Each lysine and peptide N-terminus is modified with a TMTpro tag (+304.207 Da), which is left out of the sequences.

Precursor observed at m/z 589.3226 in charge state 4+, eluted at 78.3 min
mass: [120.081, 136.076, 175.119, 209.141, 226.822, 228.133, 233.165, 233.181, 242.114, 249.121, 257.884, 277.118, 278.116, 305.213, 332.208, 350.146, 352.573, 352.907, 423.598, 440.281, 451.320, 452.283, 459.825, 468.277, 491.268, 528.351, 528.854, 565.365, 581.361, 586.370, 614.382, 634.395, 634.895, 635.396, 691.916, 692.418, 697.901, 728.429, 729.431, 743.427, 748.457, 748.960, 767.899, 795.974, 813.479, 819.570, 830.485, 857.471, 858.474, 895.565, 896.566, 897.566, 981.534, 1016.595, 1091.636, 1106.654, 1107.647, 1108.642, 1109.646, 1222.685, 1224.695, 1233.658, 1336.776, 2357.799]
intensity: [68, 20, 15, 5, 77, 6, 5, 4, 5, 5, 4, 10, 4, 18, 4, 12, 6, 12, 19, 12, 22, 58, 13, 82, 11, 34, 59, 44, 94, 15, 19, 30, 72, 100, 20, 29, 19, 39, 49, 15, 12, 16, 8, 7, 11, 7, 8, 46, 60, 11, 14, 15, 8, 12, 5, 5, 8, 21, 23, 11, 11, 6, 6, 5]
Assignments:
- y1 +K, 451.320
- y2 +Y, 614.382
- y3 +E, 743.427
- y5 +TH, 981.534
- y5²⁺, 491.268
- y9²⁺, 767.899
- b1 +F, 452.283
- b2 +I, 565.365
- imm. F, 120.081
- imm. Y, 136.076
- intact tag, 305.213
Matches:
1. FIPSAYNLYTHEYK (99%)
Molecular formula: C100[13C]14H166N20[15N]4O29

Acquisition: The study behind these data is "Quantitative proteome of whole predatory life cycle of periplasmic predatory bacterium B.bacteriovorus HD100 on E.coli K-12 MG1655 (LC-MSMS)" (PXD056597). organism=Bdellovibrio bacteriovorus HD100. Sample details: strain: HD100 and K-12 MG1655; material: cell pellet; genotype: wild type; medium: Ca/HEPES buffer. Digestion was done with trypsin. Acquired on Orbitrap Fusion Lumos.